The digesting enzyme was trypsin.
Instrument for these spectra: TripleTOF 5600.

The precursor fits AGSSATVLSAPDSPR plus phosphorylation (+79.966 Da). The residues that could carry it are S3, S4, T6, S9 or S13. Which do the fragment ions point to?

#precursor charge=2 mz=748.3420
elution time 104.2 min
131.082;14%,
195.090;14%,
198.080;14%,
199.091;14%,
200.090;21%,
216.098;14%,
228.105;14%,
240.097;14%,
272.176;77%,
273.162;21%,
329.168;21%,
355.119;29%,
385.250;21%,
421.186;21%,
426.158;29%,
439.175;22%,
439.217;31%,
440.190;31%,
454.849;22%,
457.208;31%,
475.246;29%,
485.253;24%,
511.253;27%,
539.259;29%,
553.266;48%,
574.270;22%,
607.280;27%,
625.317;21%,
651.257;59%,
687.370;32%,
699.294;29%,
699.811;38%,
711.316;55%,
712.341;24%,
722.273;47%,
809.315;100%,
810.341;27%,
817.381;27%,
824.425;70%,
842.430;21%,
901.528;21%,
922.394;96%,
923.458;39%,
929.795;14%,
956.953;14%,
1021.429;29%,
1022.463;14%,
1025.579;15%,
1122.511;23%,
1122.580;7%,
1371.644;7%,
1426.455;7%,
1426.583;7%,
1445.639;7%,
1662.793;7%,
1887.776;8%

The signal assigned to y3+ at 439.175, y5+ at 651.257 and y6+ at 722.273 is compatible with S13 and not with S9. Placement on S13 fits y5+ at 651.257, y7+ at 809.315 and y8+ at 922.394; placement on T6 does not. Localization to S13 is in line with y5+ at 651.257, y7+ at 809.315 and y8+ at 922.394; localization to S4 is not. The modified residue is S13: AGSSATVLSAPDS[+79.9663]PR.

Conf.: 99%
Peak assignments:
m/z 216.10: b3+
m/z 272.18: y2+
m/z 439.18: y3+
m/z 457.21: b6-H2O+
m/z 553.27: y5-H3PO4+
m/z 651.26: y5+
m/z 687.37: b8+
m/z 722.27: y6+
m/z 809.32: y7+
m/z 824.43: y8-H3PO4+
m/z 922.39: y8+
m/z 1122.51: y10+